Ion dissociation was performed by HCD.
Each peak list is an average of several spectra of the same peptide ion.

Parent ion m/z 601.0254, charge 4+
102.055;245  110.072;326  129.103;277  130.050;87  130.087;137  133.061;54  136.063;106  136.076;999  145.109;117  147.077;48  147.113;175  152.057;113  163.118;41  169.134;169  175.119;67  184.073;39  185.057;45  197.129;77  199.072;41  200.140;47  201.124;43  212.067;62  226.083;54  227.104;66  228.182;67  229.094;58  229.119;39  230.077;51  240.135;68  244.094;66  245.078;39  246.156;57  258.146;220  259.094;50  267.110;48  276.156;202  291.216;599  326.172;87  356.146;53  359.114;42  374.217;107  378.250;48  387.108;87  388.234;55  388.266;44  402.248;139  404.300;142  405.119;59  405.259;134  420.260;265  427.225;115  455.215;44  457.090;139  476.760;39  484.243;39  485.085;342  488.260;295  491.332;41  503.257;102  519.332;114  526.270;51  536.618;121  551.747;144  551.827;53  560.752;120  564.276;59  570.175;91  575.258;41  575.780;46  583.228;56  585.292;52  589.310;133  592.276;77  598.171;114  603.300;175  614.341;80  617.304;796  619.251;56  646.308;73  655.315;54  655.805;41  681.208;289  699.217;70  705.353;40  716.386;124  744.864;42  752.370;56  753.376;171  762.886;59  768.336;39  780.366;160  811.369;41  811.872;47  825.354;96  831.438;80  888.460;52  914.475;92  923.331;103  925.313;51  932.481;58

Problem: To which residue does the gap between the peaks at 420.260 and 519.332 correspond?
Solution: They sit 99.072 apart, and that matches valine (V) (residue mass 99.068).

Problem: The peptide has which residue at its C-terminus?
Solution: Lysine (K).

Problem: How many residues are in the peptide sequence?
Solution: It has 17 residues.

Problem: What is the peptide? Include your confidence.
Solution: [+144.1021]-TQNEYPVEEHTS[+79.9663]NEVEK[+144.1021] - 0.85 or [+144.1021]-TQNEYPVEEHT[+79.9663]SNEVEK[+144.1021] - 0.10
These differ only in where the modification sits.

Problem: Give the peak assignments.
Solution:
m/z 136.08: Y immonium
m/z 617.30: b4
m/z 291.22: y1
m/z 110.07: H immonium
m/z 488.26: b3
m/z 420.26: y2
m/z 102.06: E immonium
m/z 780.37: b5
m/z 402.25: y2-H2O
m/z 589.31: a4
m/z 145.11: tag ion
m/z 519.33: y3
m/z 374.22: b2
m/z 326.17: int. PVE
m/z 831.44: y6-H3PO4
m/z 592.28: int. PVEEH
m/z 932.48: y7-H3PO4
m/z 246.16: b1
m/z 752.37: a5
m/z 811.87: y12^2 isotope
m/z 455.22: int. PVEE
m/z 575.26: y8-H2O^2
m/z 811.37: y12^2

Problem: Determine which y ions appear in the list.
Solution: y1, y2, y3 and y12.

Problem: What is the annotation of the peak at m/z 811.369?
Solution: The annotation at m/z 811.369 is y12^2, which stands for the last 12 residues (PVEEHTSNEVEK), charge 2+.